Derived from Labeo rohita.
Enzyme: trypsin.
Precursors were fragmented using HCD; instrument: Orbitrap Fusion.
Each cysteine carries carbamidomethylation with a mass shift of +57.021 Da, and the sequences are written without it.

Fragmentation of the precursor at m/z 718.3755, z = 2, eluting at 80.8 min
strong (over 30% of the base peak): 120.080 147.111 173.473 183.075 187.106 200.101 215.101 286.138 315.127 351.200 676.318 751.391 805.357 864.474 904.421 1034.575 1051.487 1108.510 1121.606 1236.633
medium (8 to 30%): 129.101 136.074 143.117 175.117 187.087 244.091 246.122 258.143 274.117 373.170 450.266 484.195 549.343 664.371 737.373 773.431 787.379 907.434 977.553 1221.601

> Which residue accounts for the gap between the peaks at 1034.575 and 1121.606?
The gap equals 87.031 and corresponds to serine (S), which has a residue mass of 87.032.

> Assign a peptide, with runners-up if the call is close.
AQDSGLLSDVVGFK (prob. 0.99)

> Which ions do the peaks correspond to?
1236.633 y12, 864.474 y8, 200.101 b2, 751.391 y7, 215.101 int. DV, 187.106 int. DV-CO, 1034.575 y10, 183.075 b2-NH3, 351.200 y3, 1121.606 y11, 120.080 imm. F, 315.127 b3, 147.111 y1, 129.101 y1-H2O, 244.091 int. QD, 450.266 y4, 977.553 y9, 373.170 int. DSGL, 258.143 int. SGL

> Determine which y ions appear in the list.
y1, y3, y4, y7, y8, y9, y10, y11 and y12.

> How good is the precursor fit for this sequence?
m/z calculated: 718.3750. Resulting error: +0.7 ppm.

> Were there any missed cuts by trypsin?
No site was missed.